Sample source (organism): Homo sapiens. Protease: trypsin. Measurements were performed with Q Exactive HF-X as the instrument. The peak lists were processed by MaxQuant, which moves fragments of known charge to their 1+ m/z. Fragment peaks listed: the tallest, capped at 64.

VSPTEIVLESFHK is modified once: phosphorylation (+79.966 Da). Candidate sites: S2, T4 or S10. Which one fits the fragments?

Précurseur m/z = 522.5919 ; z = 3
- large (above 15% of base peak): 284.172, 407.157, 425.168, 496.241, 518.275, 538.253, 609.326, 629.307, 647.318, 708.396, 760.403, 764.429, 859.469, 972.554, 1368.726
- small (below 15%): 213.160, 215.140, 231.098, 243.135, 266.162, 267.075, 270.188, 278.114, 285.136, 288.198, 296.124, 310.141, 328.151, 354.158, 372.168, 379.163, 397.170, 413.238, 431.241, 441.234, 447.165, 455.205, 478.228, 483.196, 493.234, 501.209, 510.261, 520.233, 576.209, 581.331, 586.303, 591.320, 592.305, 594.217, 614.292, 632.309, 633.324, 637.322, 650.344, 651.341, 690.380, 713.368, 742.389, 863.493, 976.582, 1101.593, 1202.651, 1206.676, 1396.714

The answer is S2, corresponding to VS(ph)PTEIVLESFHK. It is S2, and not T4, that fits b2 at 267.075, y11(2+) at 650.344 and y10 at 1202.651. y5 at 647.318, y6 at 760.403 and y7 at 859.469 can be matched with the modification on S2, but not with it on S10.

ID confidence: firm
Ions assigned: {"213.160": "IV internal", "215.140": "EI-28 internal", "231.098": "TE internal", "243.135": "EI internal", "266.162": "y2-18", "267.075": "b2", "284.172": "y2", "285.136": "FH internal", "310.141": "PTE-18 internal", "328.151": "PTE internal", "354.158": "SFH-18 internal", "372.168": "SFH internal", "431.241": "y3", "441.234": "PTEI internal", "447.165": "b4-18", "496.241": "b5-98", "501.209": "ESFH internal", "518.275": "y4", "576.209": "b5-18", "594.217": "b5", "609.326": "b6-98", "629.307": "y5-18", "647.318": "y5", "650.344": "y11(2+)", "708.396": "b7-98", "742.389": "y6-18", "760.403": "y6", "859.469": "y7", "972.554": "y8", "1101.593": "y9", "1202.651": "y10", "1368.726": "y12-98"}